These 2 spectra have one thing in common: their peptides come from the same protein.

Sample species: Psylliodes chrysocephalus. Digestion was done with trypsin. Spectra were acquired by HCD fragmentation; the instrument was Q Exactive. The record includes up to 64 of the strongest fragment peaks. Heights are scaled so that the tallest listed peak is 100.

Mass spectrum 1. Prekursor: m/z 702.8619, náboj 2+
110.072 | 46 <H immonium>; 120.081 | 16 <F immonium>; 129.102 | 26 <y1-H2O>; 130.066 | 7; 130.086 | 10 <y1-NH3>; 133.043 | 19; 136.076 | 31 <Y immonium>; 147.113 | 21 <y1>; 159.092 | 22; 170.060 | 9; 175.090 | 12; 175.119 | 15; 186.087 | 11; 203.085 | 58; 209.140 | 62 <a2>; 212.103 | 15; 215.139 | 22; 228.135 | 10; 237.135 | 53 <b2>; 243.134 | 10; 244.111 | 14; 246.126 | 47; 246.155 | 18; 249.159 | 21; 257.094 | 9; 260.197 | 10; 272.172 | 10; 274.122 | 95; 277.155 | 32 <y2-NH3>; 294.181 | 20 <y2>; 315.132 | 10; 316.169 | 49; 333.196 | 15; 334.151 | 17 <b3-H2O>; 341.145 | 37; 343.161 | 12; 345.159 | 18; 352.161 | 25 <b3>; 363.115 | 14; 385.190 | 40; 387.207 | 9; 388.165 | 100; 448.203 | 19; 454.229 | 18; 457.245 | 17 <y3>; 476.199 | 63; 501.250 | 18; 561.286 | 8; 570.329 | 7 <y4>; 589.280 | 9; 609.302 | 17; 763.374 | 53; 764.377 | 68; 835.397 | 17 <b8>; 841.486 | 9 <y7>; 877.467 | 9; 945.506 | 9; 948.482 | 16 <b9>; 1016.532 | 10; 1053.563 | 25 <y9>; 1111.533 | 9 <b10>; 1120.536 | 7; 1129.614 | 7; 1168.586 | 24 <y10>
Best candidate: HVDPDTGLIYFK (very strong, 99%)

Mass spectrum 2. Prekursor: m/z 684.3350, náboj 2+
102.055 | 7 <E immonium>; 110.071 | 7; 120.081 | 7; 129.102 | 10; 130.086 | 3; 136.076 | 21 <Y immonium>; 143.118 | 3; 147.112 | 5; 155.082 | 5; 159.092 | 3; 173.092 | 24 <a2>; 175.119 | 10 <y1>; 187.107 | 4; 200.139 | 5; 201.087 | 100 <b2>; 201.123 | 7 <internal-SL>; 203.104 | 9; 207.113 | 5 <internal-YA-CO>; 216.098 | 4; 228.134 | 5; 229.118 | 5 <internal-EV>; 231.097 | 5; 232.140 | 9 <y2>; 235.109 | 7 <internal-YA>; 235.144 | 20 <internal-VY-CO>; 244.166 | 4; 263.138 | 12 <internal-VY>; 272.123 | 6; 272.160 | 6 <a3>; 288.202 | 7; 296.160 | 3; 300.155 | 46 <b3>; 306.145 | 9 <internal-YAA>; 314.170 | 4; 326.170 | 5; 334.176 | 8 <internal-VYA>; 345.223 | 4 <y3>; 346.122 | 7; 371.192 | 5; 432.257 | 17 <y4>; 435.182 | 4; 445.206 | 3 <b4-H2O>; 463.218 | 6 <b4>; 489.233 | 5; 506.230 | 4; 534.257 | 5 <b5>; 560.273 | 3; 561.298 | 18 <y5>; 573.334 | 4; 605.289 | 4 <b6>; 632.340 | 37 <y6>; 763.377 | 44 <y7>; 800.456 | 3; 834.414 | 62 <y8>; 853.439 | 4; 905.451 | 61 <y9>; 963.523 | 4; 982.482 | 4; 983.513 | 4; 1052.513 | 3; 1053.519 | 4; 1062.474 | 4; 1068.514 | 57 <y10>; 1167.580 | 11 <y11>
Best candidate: AEVYAAMAESLGR (very strong, 99%)

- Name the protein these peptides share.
  Ig-like domain-containing protein (PSYICH_LOCUS13317, A0A9P0D3B4).